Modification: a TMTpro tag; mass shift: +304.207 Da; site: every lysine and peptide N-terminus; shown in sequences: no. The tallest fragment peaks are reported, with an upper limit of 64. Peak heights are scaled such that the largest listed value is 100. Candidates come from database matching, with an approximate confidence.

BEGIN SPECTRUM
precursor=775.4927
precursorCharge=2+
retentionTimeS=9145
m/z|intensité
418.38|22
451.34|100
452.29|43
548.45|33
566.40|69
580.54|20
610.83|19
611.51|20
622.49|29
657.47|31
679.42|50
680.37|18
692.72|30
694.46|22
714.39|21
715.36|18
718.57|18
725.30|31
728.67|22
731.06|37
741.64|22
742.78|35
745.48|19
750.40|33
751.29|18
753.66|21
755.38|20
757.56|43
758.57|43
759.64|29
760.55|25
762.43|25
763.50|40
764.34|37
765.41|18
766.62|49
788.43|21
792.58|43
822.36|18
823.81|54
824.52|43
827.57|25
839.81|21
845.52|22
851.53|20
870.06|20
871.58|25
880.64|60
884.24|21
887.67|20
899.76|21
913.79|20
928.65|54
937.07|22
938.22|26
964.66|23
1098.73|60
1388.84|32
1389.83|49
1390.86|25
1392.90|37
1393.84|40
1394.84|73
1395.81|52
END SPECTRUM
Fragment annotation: y4 at 548.45 | y6 at 758.57 | y7 at 871.58 | y8 at 928.65 | y10 at 1098.73 | b3 at 622.49 | b4 at 679.42 | b5 at 792.58 | y3-NH3 at 418.38 | precursor-H2O^2 at 766.62 | b4 M+1 at 680.37
Interpretation: FGIGLPILFLR, 0.99
Modified residues: only the fixed ones
Precursor error: -0.5 ppm
Bonds covered: 5 of 10
Taxon: Homo sapiens

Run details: Material from Homo sapiens was analysed. Sample details: strain: HEK293T; material: cultured cells; extract: AHA-labelled newly synthesized proteins, streptavidin enrichment. Protease: trypsin. Data were collected with CID fragmentation on Orbitrap Fusion Lumos. Fragment m/z values are accurate only to about 0.5.